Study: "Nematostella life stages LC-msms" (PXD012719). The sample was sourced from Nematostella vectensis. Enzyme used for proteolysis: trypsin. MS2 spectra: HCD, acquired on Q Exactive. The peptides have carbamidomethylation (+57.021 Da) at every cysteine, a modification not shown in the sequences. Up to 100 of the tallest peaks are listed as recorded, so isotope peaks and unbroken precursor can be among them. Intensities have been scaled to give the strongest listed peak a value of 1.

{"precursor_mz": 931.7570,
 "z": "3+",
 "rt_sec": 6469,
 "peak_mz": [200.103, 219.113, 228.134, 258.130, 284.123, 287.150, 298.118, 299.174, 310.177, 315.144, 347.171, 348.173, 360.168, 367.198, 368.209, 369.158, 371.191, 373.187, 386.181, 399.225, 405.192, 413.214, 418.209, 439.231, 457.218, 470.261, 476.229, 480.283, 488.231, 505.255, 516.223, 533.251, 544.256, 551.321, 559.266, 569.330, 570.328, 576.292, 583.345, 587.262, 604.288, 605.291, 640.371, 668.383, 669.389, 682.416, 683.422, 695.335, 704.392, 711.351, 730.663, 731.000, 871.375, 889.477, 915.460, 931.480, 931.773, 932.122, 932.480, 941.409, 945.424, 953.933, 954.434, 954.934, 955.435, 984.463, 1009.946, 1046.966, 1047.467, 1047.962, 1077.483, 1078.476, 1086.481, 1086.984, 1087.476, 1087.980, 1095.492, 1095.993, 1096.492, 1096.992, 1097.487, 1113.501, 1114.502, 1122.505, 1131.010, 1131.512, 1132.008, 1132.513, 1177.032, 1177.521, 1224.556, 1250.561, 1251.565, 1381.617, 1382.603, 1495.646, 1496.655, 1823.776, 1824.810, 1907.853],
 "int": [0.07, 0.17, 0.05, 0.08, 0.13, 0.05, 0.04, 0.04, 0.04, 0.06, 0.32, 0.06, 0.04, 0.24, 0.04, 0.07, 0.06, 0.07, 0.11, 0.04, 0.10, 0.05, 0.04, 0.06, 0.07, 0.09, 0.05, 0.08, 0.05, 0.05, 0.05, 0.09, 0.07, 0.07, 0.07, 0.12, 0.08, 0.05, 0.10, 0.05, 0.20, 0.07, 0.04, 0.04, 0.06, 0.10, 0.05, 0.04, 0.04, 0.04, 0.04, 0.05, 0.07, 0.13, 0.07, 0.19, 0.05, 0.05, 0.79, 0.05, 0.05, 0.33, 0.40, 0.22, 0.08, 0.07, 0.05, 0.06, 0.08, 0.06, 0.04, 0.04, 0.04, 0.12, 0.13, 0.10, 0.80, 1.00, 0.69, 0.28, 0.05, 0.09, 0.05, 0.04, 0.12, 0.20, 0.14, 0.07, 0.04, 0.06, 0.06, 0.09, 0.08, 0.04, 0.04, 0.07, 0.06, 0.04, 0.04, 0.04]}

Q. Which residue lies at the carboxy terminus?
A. Lysine, i.e. K.

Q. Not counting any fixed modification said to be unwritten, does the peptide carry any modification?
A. Nope.

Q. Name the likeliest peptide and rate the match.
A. FAQWAPGEPSNLNMHELCCAIGYK (99%)

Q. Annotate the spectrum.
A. 310.18 is y2, 367.20 is y3, 480.28 is y4, 551.32 is y5, 711.35 is y6, 871.38 is y7, 1113.50 is y9, 1250.56 is y10, 1381.62 is y11, 1495.65 is y12, 953.93 is y16^2, 1046.97 is y18^2, 1095.49 is y19^2, 1131.01 is y20^2, 219.11 is b2, 347.17 is b3, 533.25 is b4, 604.29 is b5, 984.46 is b9, 945.42 is y16-NH3^2, 1009.95 is y17-NH3^2, 1086.48 is y19-H2O^2, 1086.98 is y19-NH3^2, 1122.51 is y20-NH3^2, 516.22 is b4-NH3, 587.26 is b5-NH3, 505.26 is a4, 576.29 is a5, 200.10 is int(AQ), 228.13 is int(NL), 284.12 is int(PGE), 287.15 is int(QW-CO), 315.14 is int(QW), 386.18 is int(AQW), 457.22 is int(AQWA), 348.17 is b3 M+1, 605.29 is b5 M+1, 954.43 is y16^2 M+1, 954.93 is y16^2 M+2, 955.44 is y16^2 M+3, 1047.47 is y18^2 M+1, 1047.96 is y18^2 M+2, 1087.48 is y19-NH3^2 M+1, 1087.98 is y19-NH3^2 M+2, 1095.99 is y19^2 M+1, 1096.49 is y19^2 M+2, 1096.99 is y19^2 M+3, 1114.50 is y9 M+1, 1131.51 is y20^2 M+1, 1132.01 is y20^2 M+2, 1132.51 is y20^2 M+3, 1251.57 is y10 M+1, 1496.66 is y12 M+1

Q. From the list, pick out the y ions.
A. y2, y3, y4, y5, y6, y7, y9, y10, y11, y12, y16, y18, y19 and y20.